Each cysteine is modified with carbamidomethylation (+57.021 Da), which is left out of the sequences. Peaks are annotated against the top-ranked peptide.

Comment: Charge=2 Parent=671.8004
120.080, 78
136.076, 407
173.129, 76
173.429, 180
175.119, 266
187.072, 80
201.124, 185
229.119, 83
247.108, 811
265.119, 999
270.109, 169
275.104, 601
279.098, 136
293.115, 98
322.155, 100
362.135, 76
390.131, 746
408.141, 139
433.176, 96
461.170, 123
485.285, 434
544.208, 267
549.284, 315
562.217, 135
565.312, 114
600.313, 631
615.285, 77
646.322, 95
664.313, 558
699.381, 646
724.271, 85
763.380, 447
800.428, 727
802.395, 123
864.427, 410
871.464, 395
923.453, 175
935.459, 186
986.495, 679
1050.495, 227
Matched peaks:
175.119	y1
322.155	y2
549.284	y4
664.313	y5
763.380	y6
864.427	y7
935.459	y8
1050.495	y9
293.115	b2
408.141	b3
485.285	y4-CH4SO
600.313	y5-CH4SO
699.381	y6-CH4SO
800.428	y7-CH4SO
871.464	y8-CH4SO
986.495	y9-CH4SO
275.104	b2-H2O
390.131	b3-H2O
461.170	b4-H2O
562.217	b5-H2O
265.119	a2
173.129	int(TV-CO)
187.072	int(DA)
201.124	int(TV)
279.098	int(YD)
136.076	imm. Y
What it could be:
#1 EYDATVDNLM[+15.9949]R: 0.99
Formula: C55H87N15O22S; Calculated mass: 1341.5871 Da; Share of listed intensity explained: 80%

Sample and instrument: The sample is from Fusobacterium nucleatum subsp. nucleatum ATCC 23726. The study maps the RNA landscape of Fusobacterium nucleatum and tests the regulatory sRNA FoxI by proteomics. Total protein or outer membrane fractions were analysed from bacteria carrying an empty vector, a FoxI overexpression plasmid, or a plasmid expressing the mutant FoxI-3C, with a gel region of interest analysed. Conditions of this sample: strain: ATCC 23726. Protein digestion was performed with trypsin. The instrument was Orbitrap Fusion, and the fragmentation method was HCD.